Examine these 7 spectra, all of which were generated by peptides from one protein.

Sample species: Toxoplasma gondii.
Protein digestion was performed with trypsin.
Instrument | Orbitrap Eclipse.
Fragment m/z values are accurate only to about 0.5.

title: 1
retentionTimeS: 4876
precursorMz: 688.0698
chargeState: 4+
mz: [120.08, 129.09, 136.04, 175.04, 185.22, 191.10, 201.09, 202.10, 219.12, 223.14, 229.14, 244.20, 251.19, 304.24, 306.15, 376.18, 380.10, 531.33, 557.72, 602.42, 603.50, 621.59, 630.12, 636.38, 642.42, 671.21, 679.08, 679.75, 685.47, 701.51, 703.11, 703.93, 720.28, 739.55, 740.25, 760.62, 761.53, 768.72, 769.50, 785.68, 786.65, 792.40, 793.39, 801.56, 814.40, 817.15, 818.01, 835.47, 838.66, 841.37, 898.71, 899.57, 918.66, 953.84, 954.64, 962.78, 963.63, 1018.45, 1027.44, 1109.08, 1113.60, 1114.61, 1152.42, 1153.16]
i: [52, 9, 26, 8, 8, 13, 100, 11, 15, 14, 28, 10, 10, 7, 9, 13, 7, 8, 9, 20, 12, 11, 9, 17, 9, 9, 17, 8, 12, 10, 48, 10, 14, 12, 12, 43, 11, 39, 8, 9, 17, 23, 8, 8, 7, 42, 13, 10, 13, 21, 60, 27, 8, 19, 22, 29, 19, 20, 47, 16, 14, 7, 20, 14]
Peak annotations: {"201.09": "a2", "898.71": "y14^2", "120.08": "imm F", "703.11": "y11^2", "1027.44": "y16^2", "760.62": "y12^2", "817.15": "y13^2", "768.72": "y18^3", "962.78": "y15^2", "229.14": "b2", "136.04": "imm Y", "792.40": "y19^3", "954.64": "b8", "841.37": "y20^3", "602.42": "y5", "1152.42": "y18^2", "953.84": "y8 or y15-H2O^2", "1113.60": "y9", "376.18": "b3", "838.66": "y7", "621.59": "y10^2", "701.51": "y6", "642.42": "y15^3", "175.04": "y1", "531.33": "y4", "304.24": "y2", "1114.61": "y9 13C"}
Interpretation: DIFASYEQYIDYKC(cam)DHVALNER (confidence 99%)

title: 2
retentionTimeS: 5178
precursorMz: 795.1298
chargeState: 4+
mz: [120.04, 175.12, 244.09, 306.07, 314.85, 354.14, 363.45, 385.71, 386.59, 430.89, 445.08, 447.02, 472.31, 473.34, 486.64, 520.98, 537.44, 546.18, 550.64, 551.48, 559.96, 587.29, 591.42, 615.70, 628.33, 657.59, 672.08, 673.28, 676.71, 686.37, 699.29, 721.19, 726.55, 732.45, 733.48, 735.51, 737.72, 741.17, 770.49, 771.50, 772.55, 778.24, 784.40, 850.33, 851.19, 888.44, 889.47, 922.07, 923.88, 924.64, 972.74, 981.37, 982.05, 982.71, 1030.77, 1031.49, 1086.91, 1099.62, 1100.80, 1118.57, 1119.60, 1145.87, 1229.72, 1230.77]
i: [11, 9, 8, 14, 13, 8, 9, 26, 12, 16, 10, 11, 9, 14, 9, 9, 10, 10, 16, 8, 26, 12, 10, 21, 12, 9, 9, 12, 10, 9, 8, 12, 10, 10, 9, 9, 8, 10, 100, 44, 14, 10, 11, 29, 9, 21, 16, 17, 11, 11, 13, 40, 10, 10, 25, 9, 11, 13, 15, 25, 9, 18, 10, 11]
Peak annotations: {"770.49": "y7", "771.50": "y7 13C", "981.37": "y18^2", "850.33": "y16^2", "559.96": "b10^2", "1030.77": "y19^2", "1118.57": "b10", "888.44": "b8", "1145.87": "y21^2", "314.85": "b6^2", "673.28": "y6", "628.33": "b6", "923.88": "y17^2", "120.04": "imm F", "1229.72": "y12", "363.45": "b7^2", "175.12": "a2", "1119.60": "b10 13C", "672.08": "y13^2"}
Interpretation: SDRDGPPYTEVDFLDQLGSLSDPPEGSRK (confidence 99%)

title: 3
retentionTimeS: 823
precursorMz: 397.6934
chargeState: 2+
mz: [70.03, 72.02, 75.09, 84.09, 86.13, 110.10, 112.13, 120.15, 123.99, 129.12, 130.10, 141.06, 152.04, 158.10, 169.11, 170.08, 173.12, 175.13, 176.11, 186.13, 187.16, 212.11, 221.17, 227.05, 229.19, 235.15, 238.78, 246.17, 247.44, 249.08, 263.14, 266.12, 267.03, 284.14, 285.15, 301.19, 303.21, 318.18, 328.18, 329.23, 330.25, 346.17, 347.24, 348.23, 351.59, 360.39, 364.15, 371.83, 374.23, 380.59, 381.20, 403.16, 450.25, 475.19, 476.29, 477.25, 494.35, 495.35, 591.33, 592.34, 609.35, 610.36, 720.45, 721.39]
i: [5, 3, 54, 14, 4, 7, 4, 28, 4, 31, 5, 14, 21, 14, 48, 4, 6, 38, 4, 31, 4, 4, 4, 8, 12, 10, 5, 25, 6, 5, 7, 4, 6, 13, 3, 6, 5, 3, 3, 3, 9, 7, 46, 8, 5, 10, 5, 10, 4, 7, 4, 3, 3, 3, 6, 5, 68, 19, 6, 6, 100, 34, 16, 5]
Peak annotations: {"609.35": "y5", "494.35": "y4", "169.11": "b2-NH3", "347.24": "y3", "175.13": "y1", "610.36": "y5 13C", "186.13": "b2", "120.15": "imm F", "246.17": "y2", "495.35": "y4 13C", "720.45": "y6-NH3", "158.10": "a2 or y1-NH3", "284.14": "b3-NH3", "229.19": "y2-NH3", "360.39": "y6-H2O^2", "330.25": "y3-NH3", "476.29": "y4-H2O", "301.19": "b3", "591.33": "y5-H2O", "721.39": "y6-NH3 13C", "329.23": "y3-H2O"}
Interpretation: GQDFTAR (confidence 99%)

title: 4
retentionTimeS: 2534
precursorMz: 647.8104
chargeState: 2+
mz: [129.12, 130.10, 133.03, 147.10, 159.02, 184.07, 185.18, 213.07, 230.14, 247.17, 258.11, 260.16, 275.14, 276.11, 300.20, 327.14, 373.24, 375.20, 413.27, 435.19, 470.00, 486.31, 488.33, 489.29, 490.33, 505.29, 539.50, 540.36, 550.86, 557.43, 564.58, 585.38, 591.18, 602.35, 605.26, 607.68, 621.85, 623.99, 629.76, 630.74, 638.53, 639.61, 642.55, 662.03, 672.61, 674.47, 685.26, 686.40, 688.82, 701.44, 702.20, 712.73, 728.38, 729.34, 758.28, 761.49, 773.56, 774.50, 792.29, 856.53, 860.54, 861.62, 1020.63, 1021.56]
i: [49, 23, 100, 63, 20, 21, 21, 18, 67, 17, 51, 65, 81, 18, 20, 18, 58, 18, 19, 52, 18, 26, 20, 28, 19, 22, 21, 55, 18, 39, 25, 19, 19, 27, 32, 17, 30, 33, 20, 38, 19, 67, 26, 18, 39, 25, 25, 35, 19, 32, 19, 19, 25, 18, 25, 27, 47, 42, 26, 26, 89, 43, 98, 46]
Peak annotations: {"133.03": "a1", "1020.63": "y9", "860.54": "y8", "275.14": "b2", "260.16": "y2", "147.10": "y1", "373.24": "y3", "435.19": "b3", "258.11": "b2-NH3", "129.12": "y1-H2O", "773.56": "y7", "1021.56": "y9 13C", "861.62": "y8 13C", "557.43": "y5", "672.61": "y6", "605.26": "b5-H2O", "486.31": "y4", "792.29": "b7-NH3", "247.17": "a2"}
Interpretation: C(cam)NC(cam)STDALLLK (confidence 99%)

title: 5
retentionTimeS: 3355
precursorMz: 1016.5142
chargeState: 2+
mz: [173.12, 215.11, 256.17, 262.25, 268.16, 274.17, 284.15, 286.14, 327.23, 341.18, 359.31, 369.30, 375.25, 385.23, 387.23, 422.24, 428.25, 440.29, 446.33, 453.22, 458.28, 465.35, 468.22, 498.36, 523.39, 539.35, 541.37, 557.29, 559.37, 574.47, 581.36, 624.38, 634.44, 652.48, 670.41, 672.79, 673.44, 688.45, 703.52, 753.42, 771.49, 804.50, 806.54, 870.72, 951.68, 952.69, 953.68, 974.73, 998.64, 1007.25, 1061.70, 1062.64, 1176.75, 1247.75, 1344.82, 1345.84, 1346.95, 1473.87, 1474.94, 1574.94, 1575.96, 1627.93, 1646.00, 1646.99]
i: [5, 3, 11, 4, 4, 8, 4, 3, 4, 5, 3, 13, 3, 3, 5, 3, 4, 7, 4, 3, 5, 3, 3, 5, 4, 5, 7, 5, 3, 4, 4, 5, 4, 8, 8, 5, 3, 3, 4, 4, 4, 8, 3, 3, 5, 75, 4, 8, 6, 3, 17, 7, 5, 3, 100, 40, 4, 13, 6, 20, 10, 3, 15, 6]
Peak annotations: {"1344.82": "y13", "1345.84": "y13 13C", "1574.94": "y15", "1061.70": "y10", "1646.00": "y16", "1473.87": "y14", "369.30": "b4-H2O", "256.17": "b3-H2O", "1575.96": "y15 13C", "274.17": "b3", "974.73": "y9", "804.50": "y7", "670.41": "b7-H2O", "541.37": "b6-H2O", "1062.64": "y10 13C", "1474.94": "y14 13C", "1646.99": "y16 13C", "1176.75": "y11", "173.12": "b2", "458.28": "b5", "387.23": "b4", "574.47": "y5", "703.52": "y6", "262.25": "y2", "446.33": "y4", "559.37": "b6", "1247.75": "y12", "375.25": "y3", "359.31": "a4", "688.45": "b7", "1627.93": "y16-H2O"}
Interpretation: TATIATEPADSGITEQAISR (confidence 99%)

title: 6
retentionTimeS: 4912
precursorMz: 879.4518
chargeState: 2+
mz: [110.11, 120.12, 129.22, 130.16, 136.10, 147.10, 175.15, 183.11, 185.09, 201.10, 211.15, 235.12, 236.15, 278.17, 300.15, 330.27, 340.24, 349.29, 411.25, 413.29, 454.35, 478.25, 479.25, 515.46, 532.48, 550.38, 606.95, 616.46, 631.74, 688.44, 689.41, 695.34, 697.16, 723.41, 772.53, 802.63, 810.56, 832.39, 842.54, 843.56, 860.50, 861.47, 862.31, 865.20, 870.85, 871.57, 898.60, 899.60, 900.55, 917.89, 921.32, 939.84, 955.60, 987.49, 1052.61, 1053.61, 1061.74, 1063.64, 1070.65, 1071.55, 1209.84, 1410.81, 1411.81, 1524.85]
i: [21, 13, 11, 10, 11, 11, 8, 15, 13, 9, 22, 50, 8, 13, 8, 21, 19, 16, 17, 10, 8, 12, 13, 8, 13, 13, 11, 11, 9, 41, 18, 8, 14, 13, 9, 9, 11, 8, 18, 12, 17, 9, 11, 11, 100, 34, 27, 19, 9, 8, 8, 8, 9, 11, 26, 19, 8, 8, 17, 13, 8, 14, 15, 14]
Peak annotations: {"870.85": "p-H2O^2", "235.12": "b2", "688.44": "y6", "898.60": "y8", "1052.61": "b9-H2O", "330.27": "b3-H2O", "1053.61": "b9-H2O 13C", "899.60": "y8 13C", "842.54": "b7-H2O", "689.41": "y6 13C", "1070.65": "b9", "860.50": "b7", "349.29": "y3", "1411.81": "y12 13C", "1410.81": "y12", "550.38": "b5", "120.12": "imm F", "1071.55": "b9 13C", "278.17": "y2", "478.25": "y4", "843.56": "b7-H2O 13C", "129.22": "y1-H2O", "136.10": "imm Y", "147.10": "y1", "861.47": "b7 13C", "1061.74": "y9"}
Interpretation: HPLSDFYPLPLEAMK (confidence 99%)

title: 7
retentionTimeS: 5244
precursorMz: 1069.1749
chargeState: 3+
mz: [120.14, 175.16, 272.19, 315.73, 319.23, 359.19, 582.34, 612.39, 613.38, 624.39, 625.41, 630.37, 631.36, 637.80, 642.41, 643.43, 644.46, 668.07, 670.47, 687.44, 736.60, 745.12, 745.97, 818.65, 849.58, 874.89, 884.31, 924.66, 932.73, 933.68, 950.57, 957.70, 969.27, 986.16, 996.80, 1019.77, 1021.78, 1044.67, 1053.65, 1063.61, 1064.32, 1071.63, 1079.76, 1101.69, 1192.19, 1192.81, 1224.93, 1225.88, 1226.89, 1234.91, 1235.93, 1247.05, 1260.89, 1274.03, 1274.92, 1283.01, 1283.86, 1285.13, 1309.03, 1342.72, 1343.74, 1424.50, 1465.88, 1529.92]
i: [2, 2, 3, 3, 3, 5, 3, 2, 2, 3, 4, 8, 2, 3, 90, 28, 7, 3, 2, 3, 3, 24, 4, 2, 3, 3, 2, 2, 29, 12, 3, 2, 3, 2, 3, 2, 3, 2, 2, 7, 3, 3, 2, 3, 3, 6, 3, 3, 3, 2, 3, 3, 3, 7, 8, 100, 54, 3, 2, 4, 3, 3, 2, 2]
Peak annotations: {"1283.01": "b23^2", "642.41": "y6", "932.73": "b16^2", "643.43": "y6 13C", "745.12": "b13^2", "630.37": "b5", "359.19": "b3", "625.41": "y6-NH3", "1342.72": "y13", "315.73": "b5^2", "624.39": "y6-H2O", "319.23": "y3", "1101.69": "y11", "1343.74": "y13 13C", "874.89": "b15^2", "613.38": "b5-NH3", "120.14": "imm F", "175.16": "y1", "631.36": "b5 13C", "818.65": "b14^2", "612.39": "b5-H2O"}
Interpretation: RSDRDGPPYTEVDFLDQLGSLSDPPEGSR (confidence 99%)

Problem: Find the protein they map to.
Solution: Uncharacterized protein (TGME49_274120, S8GJQ7).

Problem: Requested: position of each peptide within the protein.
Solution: DIFASYEQYIDYKCDHVALNER (59-80), HPLSDFYPLPLEAMK (117-131), RSDRDGPPYTEVDFLDQLGSLSDPPEGSR (133-161), SDRDGPPYTEVDFLDQLGSLSDPPEGSRK (134-162), CNCSTDALLLK (209-219), GQDFTAR (351-357), TATIATEPADSGITEQAISR (653-672).

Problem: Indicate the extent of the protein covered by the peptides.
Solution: 16% coverage, from 105 of 674 residues.